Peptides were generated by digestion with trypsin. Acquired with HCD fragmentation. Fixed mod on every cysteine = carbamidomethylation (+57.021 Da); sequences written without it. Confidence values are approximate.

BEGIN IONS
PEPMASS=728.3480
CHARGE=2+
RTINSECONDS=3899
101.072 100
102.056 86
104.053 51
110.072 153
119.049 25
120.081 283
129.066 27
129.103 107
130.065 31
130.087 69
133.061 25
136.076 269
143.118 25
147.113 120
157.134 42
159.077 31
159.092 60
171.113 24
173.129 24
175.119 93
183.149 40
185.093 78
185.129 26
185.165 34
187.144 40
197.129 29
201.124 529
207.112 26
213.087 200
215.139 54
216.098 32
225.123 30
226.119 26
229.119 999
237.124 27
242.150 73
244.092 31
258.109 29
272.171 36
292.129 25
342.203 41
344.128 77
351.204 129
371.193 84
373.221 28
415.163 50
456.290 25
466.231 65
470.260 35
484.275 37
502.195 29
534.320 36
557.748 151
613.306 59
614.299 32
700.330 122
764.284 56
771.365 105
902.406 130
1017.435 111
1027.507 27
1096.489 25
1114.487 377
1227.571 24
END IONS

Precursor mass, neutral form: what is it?
The expression (m/z − 1.00728) × 2 evaluates to 1454.681 Da.

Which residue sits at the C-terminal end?
Lysine (K)

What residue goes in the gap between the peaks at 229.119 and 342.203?
Between the peaks lies a gap of 113.084, matching leucine or isoleucine (L/I), for which the residue mass is 113.084.

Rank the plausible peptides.
VEIPDMASFDGFK
How sure: 99%

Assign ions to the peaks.
Imm-E	102.06
Imm-M	104.05
Imm-F	120.08
y1-H2O	129.10
y1-NH3	130.09
y1	147.11
internal AS	159.08
internal PD-CO	185.09
a2	201.12
internal PD	213.09
b2	229.12
b3	342.20
internal PDM	344.13
y3	351.20
internal PDMA	415.16
y4	466.23
internal PDMAS	502.20
y10^2+	557.75
y6	700.33
y7	771.37
y8	902.41
y9	1017.44
y10-H2O	1096.49
y10	1114.49
y11	1227.57

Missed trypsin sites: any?
No missed cleavages.